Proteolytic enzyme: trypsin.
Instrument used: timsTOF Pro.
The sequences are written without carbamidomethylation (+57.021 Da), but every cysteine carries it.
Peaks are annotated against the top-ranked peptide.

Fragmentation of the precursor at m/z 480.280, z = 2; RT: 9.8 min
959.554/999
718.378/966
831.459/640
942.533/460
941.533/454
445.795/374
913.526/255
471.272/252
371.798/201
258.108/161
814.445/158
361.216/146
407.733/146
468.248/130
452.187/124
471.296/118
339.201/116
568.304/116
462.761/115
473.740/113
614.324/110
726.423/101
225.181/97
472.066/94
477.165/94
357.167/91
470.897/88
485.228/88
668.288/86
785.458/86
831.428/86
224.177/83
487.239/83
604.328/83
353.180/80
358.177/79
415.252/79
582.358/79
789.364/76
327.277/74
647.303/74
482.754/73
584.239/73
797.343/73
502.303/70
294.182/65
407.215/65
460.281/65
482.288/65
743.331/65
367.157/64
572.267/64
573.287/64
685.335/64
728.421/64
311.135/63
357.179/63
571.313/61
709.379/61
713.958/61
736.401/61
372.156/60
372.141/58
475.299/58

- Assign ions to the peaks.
  604.328: y_5
718.378: y_6
831.459: y_7
726.423: b_6
814.445: y_7-NH3
224.177: b_2-H2O
339.201: b_3-NH3
468.248: b_4-NH3
709.379: b_6-NH3
471.272: precursor-H2O 2+
959.554: precursor
357.179: INE internal

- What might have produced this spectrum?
  KINEQLSK, very likely, 95%

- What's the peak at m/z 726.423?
  m/z 726.423 corresponds to b_6, i.e. the first 6 residues (KINEQL), charge 1+.

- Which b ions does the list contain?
  b6.

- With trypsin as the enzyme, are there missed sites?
  missed=1; after K1.